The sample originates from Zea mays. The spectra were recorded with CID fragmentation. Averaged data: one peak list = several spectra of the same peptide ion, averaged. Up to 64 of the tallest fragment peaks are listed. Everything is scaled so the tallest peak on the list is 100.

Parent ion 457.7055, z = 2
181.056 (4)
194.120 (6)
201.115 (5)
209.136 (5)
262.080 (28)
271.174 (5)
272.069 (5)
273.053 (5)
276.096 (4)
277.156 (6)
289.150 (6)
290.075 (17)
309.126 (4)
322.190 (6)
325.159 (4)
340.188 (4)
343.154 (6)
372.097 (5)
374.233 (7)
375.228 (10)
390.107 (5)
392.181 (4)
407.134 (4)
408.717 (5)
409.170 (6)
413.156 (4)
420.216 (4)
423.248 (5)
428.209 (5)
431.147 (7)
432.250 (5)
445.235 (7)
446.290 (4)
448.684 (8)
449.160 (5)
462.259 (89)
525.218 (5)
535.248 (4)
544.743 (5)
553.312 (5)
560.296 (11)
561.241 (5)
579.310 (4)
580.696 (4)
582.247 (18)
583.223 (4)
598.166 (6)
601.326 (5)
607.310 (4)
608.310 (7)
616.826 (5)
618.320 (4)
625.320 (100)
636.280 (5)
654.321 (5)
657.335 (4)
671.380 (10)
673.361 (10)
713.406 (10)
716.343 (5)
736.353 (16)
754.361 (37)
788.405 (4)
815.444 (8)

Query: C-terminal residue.
Arginine [R].

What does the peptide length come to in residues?
It has 7 residues.

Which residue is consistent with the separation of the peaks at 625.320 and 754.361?
Observed difference: 129.041. Matching residue: glutamate (E). Residue mass: 129.043.

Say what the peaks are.
375.228 -> y3 +SLR, 462.259 -> y4 +S, 625.320 -> y5 +Y, 754.361 -> y6 +E, 290.075 -> b2 +C(cam)E, 271.174 -> y2-NH3, 445.235 -> y4-NH3, 607.310 -> y5-H2O, 736.353 -> y6-H2O, 262.080 -> a2

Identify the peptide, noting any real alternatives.
C(cam)EYSSLR
P(correct): 0.99

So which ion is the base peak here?
The ion at m/z 625.320 is y5, corresponding to the last 5 residues (YSSLR), charge 1+.

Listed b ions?
b2.

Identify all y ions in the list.
y3, y4, y5 and y6.